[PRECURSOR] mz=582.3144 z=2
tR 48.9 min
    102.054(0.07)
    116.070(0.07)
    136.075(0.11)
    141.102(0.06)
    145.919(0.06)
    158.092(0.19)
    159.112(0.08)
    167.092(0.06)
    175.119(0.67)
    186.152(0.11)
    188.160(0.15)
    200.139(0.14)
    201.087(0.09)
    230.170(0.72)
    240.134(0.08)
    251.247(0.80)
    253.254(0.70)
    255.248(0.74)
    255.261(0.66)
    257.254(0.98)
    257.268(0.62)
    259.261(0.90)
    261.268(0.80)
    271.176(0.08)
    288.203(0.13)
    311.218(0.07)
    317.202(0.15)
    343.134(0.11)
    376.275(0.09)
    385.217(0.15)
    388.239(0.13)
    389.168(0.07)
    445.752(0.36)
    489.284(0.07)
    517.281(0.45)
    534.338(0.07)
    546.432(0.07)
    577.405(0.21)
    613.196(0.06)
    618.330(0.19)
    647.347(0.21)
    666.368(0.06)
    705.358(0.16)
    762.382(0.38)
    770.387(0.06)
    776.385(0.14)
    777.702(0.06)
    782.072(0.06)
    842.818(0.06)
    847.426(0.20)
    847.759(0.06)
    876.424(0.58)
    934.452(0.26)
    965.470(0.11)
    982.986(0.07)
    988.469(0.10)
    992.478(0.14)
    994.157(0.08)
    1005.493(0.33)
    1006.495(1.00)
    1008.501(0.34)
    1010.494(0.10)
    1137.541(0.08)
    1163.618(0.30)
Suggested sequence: (tmt)-SAETSGNIR
Reliability: very strong
Mods: a TMT 6/10/11-plex tag on the N-terminus
Precursor error: -0.2 ppm
Share of listed intensity explained: 31%
Bonds covered: 8 of 8
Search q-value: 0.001
Protein: THD domain-containing protein (MGAL_10B082338, A0A8B6FWS3)
Residues: 127-135
Protein's organism: Mytilus galloprovincialis
Fragment matches: 175.119 -> y1; 288.203 -> y2; 647.347 -> y6; 776.385 -> y7; 847.426 -> y8; 317.202 -> b1; 388.239 -> b2; 517.281 -> b3; 618.330 -> b4; 705.358 -> b5; 762.382 -> b6; 876.424 -> b7; 158.092 -> y1-NH3; 271.176 -> y2-NH3; 385.217 -> y3-NH3; 489.284 -> a3; 1163.618 -> precursor; 389.168 -> int. AETS; 102.054 -> Imm-E; 230.170 -> intact tag

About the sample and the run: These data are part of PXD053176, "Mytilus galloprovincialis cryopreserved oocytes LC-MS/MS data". Biological source: Mytilus galloprovincialis. Sample details: material: oocytes; multiplexed conditions: seawater control, DMSO 1.5 M, ethylene glycol 1.5 M, each cryoprotectant with flash freezing or monitored slow freezing; fraction: 1. The protease here was trypsin. Instrument = LTQ Orbitrap Elite.